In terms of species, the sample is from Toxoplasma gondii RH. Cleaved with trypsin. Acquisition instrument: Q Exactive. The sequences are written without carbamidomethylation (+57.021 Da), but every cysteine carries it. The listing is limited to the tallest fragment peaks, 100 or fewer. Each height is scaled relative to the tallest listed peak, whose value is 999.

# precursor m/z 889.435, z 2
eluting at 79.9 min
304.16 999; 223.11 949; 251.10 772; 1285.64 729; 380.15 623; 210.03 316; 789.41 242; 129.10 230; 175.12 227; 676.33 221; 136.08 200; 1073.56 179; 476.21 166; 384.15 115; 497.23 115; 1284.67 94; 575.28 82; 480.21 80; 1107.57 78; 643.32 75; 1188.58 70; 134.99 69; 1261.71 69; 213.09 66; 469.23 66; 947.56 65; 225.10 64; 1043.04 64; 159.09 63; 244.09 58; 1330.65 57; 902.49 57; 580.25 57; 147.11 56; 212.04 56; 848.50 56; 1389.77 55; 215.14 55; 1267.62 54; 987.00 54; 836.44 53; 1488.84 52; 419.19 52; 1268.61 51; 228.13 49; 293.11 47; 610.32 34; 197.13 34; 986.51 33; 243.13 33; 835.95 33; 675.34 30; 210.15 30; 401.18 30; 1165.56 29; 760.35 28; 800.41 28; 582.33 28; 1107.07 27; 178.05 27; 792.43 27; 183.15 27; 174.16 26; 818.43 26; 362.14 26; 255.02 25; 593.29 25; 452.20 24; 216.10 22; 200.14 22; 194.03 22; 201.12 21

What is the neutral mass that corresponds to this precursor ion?
1776.855 Da. Working: subtract the proton mass 1.00728 from the m/z, then multiply by 2.

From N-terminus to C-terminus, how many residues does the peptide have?
16 residues.

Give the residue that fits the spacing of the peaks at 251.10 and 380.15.
Subtraction gives 129.05, which matches the residue mass of glutamate (E) (129.04).

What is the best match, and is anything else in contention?
* SYELPDGNIITVGN(deam)ER [99%]

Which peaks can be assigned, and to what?
y1 175.12
y2 304.16
y3 419.19
y4 476.21
y5 575.28
y6 676.33
y7 789.41
y8 902.49
y10 1073.56
y11 1188.58
y12 1285.64
y12++ 643.32
b2 251.10
b3 380.15
y3-H2O 401.18
y12-H2O 1267.62
y12-NH3 1268.61
b3-H2O 362.14
b12-H2O 1284.67
a2 223.11
IT-H2O internal 197.13
NI-CO internal 200.14
TV internal 201.12
PD internal 213.09
IT internal 215.14
NI internal 228.13
EL internal 243.13
PDGN internal 384.15
PDGNI internal 497.23
PDGNII internal 610.32
Imm-Y 136.08

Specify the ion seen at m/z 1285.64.
m/z 1285.64 corresponds to y12, i.e. the last 12 residues (PDGNIITVGNER), charge 1+.

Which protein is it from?
Actin (ACT1, P53476), residues 240 to 255.

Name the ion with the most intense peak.
m/z 304.16 = y2; the last 2 residues (ER), charge 1+.

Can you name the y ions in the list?
y1, y2, y3, y4, y5, y6, y7, y8, y10, y11 and y12.